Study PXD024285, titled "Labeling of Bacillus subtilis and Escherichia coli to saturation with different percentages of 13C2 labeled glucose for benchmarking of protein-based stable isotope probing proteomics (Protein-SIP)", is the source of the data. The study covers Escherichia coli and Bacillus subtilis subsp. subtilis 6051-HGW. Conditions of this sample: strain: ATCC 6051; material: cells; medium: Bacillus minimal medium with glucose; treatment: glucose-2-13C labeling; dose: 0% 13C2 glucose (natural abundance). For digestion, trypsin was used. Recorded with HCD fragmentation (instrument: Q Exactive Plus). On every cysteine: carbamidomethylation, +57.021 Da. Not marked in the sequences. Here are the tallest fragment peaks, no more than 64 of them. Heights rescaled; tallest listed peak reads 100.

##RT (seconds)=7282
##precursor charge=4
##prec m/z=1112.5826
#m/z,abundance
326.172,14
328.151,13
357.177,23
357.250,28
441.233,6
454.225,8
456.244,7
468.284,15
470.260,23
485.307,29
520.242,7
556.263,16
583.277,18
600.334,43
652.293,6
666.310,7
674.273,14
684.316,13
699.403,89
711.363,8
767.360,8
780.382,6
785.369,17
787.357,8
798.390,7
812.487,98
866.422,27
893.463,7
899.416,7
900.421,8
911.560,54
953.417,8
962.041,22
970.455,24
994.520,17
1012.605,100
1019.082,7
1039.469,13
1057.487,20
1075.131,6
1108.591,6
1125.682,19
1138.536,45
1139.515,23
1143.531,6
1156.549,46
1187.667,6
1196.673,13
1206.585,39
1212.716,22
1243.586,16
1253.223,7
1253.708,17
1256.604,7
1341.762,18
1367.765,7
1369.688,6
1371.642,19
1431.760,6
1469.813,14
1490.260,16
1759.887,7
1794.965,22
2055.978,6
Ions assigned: 357.250 y3, 485.307 y4, 600.334 y5, 699.403 y6, 812.487 y7, 911.560 y8, 1012.605 y9, 1125.682 y10, 1212.716 y11, 1341.762 y12, 1469.813 y13, 1794.965 y16, 962.041 y17++, 1075.131 y19++, 1196.673 y21++, 1253.223 y22++, 328.151 b3, 441.233 b4, 556.263 b5, 684.316 b6, 785.369 b7, 899.416 b8, 970.455 b9, 1057.487 b10, 1156.549 b11, 1243.586 b12, 1371.642 b13, 2055.978 b19, 468.284 y4-NH3, 1187.667 y21-H2O++, 666.310 b6-H2O, 767.360 b7-H2O, 953.417 b9-NH3, 1039.469 b10-H2O, 1138.536 b11-H2O, 1139.515 b11-NH3, 1759.887 b32-H2O++, 326.172 internal PEV, 357.177 internal IDQ, 456.244 internal LVDQ, 470.260 internal QDLI, 583.277 internal PEVQE
Peptide: PETIDQTNASVSQSQQDLIDQLLKPEVQESLTVLVDQLPK
Confidence: confident
Error: -0.1 ppm
Share of listed intensity explained: 81%
Bond coverage: 27 of 39
Source protein: Uncharacterized protein YjlC (yjlC, O34633)
Organism: Bacillus subtilis
Order not shown by the fragments: P1-T3, S14-L18, D20-Q21, P25-V27, L38-K40